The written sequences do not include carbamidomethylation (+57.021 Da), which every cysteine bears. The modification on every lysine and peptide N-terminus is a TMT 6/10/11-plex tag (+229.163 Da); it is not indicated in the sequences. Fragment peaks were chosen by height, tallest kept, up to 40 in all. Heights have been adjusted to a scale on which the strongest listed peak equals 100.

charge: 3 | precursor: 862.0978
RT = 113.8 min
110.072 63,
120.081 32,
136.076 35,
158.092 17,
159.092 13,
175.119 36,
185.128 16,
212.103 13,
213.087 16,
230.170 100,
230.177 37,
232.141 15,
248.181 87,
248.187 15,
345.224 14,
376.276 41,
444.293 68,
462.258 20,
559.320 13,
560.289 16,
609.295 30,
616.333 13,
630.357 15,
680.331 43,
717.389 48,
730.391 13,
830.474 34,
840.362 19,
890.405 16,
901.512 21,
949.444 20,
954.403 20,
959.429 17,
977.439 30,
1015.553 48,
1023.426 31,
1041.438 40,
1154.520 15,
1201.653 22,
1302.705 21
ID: TMM(+15.99)ACGGSIQTSVNALSADVLGR [0.90]; alternatively TM(+15.99)MACGGSIQTSVNALSADVLGR [0.05]
Same sequence; the site is what is uncertain.
Modifications: oxidation on M3; Monoisotopic mass: 2583.2658 Da; Precursor mass error: +2.2 ppm; Explained intensity: 65%; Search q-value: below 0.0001; Taxon: Homo sapiens; Order not shown by the fragments: T1-M2, S12-V13
Matched peaks, assuming the first: 158.092 y1-NH3, 175.119 y1, 185.128 int AL, 230.170 intact tag, 232.141 y2, 345.224 y3, 444.293 y4, 462.258 b2, 559.320 y5, 609.295 b3, 616.333 b4-CH4SO, 630.357 y6, 680.331 b4, 717.389 y7, 830.474 y8, 840.362 b5, 890.405 b7-CH4SO, 901.512 y9, 954.403 b7, 977.439 b8-CH4SO, 1015.553 y10, 1023.426 b8-H2O, 1041.438 b8, 1154.520 b9, 1201.653 y12, 1302.705 y13

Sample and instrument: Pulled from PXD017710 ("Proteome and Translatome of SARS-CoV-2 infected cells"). Species of origin: Homo sapiens. Sample conditions: run type: fraction series; material: cells; fraction: 6. The proteins had been digested by trypsin. Instrument used: Q Exactive HF. Fragmentation used: HCD.